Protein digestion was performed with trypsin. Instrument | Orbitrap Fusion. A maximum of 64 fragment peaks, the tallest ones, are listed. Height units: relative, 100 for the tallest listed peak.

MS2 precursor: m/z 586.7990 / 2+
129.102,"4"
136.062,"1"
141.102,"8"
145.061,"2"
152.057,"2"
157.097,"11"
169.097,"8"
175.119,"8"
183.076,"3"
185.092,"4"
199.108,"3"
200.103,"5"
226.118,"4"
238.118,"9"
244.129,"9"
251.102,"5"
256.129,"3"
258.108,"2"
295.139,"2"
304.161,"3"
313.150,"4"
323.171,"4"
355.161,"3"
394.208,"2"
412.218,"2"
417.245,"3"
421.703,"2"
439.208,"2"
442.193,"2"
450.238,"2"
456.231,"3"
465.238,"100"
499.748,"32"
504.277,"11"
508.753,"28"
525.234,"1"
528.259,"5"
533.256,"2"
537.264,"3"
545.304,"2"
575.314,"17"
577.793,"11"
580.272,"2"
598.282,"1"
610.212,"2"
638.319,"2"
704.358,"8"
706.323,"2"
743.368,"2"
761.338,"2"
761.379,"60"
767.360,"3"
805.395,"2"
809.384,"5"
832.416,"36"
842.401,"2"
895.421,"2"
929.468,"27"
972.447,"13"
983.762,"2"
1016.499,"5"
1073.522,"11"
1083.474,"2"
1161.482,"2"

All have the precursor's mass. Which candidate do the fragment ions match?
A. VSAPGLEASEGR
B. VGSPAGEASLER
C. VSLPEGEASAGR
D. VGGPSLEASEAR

The peptide is VGSPAGEASLER (B). Series b and y, matched ions: 5 for A, 18 for B, 3 for C and 6 for D.

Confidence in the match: 99%
Peak identities: 465.238 (y9++), 761.379 (y7), 832.416 (y8), 499.748 (y10-H2O++), 508.753 (y10++), 929.468 (y9), 575.314 (y5), 1073.522 (y11), 157.097 (b2), 504.277 (y4), 577.793 (parent-H2O++), 238.118 (SPA-H2O internal), 244.129 (b3), 704.358 (y6), 141.102 (PA-CO internal), 175.119 (y1), 169.097 (PA internal), 1016.499 (y10), 528.259 (y11-H2O++), 313.150 (GSPA internal), 129.102 (a2), 185.092 (SP internal), 226.118 (b3-H2O), 323.171 (b4-H2O), 456.231 (y9-H2O++), 355.161 (PAGE internal), 417.245 (y3), 256.129 (SPA internal), 304.161 (y2), 537.264 (y11++), 412.218 (b5), 743.368 (y7-H2O), 394.208 (b5-H2O), 258.108 (AGE internal), 580.272 (b7-H2O), 145.061 (GS internal), 598.282 (b7)